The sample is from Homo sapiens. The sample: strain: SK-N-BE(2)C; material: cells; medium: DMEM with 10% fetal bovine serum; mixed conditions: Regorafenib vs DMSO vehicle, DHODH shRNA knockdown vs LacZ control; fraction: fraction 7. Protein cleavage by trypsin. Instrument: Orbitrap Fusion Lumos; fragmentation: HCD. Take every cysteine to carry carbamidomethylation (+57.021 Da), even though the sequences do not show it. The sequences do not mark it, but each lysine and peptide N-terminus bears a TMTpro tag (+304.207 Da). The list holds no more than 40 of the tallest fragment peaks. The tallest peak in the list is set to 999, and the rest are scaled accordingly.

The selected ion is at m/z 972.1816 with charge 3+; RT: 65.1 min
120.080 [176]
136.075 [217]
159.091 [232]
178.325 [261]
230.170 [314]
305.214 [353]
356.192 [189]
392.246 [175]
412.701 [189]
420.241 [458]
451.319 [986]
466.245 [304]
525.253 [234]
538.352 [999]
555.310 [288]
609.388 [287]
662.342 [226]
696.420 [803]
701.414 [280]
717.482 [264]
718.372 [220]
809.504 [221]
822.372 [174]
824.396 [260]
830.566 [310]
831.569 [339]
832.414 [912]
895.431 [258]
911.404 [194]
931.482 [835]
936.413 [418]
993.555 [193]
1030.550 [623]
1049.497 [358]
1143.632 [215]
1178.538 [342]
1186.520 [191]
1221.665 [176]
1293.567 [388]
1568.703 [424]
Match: SYYNVVLQNILETENEYSK - confident, 99%
Calculated mass: 2913.5257 Da; Share of listed intensity explained: 44%; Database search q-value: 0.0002; Source protein: Rho guanine nucleotide exchange factor 7 (ARHGEF7, Q14155); Position in protein: 270-288; Protein's organism: Homo sapiens
Peak labels: 136.08 imm Y, 305.21 intact tag, 356.19 int LQN, 392.25 b1, 451.32 y1, 538.35 y2, 555.31 b2, 701.41 y3, 718.37 b3, 832.41 b4, 931.48 b5, 1030.55 b6, 1143.63 b7